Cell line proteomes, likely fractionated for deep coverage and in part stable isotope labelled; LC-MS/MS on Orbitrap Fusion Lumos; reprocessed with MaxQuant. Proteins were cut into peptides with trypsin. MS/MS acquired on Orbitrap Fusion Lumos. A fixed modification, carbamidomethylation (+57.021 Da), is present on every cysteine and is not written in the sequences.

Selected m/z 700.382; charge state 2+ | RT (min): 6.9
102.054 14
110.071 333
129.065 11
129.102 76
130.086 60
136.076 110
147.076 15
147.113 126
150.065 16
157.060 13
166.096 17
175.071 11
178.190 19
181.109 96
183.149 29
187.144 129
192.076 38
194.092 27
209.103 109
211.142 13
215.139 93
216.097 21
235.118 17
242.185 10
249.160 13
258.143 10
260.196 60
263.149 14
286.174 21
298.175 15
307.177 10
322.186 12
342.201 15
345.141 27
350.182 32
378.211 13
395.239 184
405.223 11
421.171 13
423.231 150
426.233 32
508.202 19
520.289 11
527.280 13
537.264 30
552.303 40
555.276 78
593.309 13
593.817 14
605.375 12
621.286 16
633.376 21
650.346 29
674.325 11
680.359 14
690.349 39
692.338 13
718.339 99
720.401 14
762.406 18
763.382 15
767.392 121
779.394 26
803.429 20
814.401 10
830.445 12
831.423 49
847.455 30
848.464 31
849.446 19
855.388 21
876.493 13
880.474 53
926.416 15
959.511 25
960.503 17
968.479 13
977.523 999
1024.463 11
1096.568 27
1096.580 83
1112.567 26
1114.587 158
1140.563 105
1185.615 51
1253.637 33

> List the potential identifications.
TLAHPISQEYLK
Certainty: 0.99
Competing matches: none

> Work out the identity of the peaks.
102.054: Imm-E
110.071: Imm-H
129.102: y1-H2O
130.086: y1-NH3
136.076: Imm-Y
147.113: y1
181.109: int. AH-CO
183.149: int. PI-CO
187.144: a2
209.103: int. AH
211.142: int. PI
215.139: b2
216.097: int. SQ
235.118: int. HP
242.185: y2-H2O
260.196: y2
286.174: b3
298.175: int. PIS
322.186: int. LAH
345.141: int. SQE
395.239: a4
405.223: b4-H2O
421.171: int. QEY
423.231: b4
426.233: int. PISQ
508.202: int. SQEY
520.289: b5
552.303: y4
555.276: int. PISQE
593.309: y10^2
593.817: y10^2+i
605.375: a6
633.376: b6
680.359: y5
718.339: int. PISQEY
720.401: b7
767.392: y6
830.445: b8-H2O
831.423: b8-NH3
848.464: b8
880.474: y7
960.503: y8-NH3
1096.580: y9-H2O
1112.567: a10
1114.587: y9
1140.563: b10
1185.615: y10
1253.637: b11